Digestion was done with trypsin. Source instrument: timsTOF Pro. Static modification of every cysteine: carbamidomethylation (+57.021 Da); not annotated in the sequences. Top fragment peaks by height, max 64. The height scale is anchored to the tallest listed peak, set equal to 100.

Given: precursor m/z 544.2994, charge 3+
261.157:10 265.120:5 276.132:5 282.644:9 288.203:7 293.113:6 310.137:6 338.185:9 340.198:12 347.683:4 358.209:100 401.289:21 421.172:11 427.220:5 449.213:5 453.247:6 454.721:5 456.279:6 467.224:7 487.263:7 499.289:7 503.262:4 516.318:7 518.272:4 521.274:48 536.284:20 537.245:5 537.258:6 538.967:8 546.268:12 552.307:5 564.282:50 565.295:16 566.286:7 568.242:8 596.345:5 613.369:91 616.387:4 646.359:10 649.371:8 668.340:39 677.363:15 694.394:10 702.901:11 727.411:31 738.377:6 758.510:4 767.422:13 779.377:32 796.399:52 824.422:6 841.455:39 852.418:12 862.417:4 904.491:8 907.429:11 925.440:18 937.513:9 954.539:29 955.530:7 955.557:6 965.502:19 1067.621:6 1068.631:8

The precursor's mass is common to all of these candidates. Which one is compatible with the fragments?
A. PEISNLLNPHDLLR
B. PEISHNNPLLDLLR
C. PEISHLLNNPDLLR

Select C (PEISHLLNNPDLLR).

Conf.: very high
Ion assignments:
- 282.644: b5++
- 288.203: y2
- 338.185: int. ISH
- 401.289: y3
- 427.220: b4
- 467.224: int. EISH
- 499.289: y4-NH3
- 516.318: y4
- 536.284: a5
- 546.268: b5-H2O
- 564.282: b5
- 596.345: y5-NH3
- 613.369: y5
- 646.359: y11++
- 649.371: a6
- 677.363: b6
- 694.394: y12-NH3++
- 702.901: y12++
- 727.411: y6
- 767.422: y13++
- 824.422: y7-NH3
- 841.455: y7
- 904.491: b8
- 937.513: y8-NH3
- 954.539: y8
- 1067.621: y9